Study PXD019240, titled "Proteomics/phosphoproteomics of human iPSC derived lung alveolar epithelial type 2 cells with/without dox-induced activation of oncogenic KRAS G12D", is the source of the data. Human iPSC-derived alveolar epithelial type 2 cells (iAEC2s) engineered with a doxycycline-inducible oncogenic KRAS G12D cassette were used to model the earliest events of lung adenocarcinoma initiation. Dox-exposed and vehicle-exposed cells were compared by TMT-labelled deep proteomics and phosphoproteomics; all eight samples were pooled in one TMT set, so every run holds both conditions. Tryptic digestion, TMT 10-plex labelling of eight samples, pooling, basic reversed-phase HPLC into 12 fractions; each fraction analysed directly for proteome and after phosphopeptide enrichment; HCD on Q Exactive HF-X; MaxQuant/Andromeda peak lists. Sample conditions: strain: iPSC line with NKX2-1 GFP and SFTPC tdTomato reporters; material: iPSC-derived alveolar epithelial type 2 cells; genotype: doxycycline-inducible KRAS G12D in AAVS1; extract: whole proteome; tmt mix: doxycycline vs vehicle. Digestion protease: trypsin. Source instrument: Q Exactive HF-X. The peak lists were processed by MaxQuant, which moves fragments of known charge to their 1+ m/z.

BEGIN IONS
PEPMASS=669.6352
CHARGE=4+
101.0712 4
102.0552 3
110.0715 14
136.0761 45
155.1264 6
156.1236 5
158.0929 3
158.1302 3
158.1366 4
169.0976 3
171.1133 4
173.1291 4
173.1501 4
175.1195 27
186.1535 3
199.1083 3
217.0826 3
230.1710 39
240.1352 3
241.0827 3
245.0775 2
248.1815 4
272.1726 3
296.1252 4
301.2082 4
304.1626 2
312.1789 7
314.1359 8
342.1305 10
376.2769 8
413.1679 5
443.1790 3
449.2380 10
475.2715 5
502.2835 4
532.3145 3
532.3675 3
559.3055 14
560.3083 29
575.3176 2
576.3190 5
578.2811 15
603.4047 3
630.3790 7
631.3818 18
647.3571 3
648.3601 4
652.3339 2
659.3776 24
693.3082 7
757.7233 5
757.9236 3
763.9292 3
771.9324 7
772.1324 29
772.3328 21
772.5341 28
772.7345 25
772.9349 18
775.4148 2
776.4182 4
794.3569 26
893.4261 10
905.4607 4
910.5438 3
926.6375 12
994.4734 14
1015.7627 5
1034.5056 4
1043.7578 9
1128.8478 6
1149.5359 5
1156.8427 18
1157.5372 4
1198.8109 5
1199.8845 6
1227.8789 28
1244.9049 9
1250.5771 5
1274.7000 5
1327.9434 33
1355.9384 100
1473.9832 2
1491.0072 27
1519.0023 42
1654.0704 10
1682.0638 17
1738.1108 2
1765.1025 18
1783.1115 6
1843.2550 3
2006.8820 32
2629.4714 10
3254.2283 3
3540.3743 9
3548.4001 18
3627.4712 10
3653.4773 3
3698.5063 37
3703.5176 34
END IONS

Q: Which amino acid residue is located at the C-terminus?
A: R = arginine.

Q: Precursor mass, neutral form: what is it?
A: 2674.512 Da, found by subtracting 1.00728 from the m/z and multiplying the difference by 4.

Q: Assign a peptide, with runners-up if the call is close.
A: (+229.16)-K(+229.16)K(+229.16)VLAQYYTVTDEHHR, probability 99%

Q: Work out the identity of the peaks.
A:
- 175.12: y1
- 312.18: y2
- 449.24: y3
- 578.28: y4
- 693.31: y5
- 794.36: y6
- 893.43: y7
- 994.47: y8
- 1157.54: y9
- 1043.76: b3
- 1156.84: b4
- 1227.88: b5
- 1355.94: b6
- 1519.00: b7
- 1682.06: b8
- 1783.11: b9
- 158.09: y1-NH3
- 1765.10: b9-H2O
- 1015.76: a3
- 1128.85: a4
- 1199.88: a5
- 1327.94: a6
- 1491.01: a7
- 1654.07: a8
- 101.07: Imm-Q
- 102.06: Imm-E
- 110.07: Imm-H
- 136.08: Imm-Y
- 230.17: tag ion

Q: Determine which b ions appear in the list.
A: b3, b4, b5, b6, b7, b8 and b9.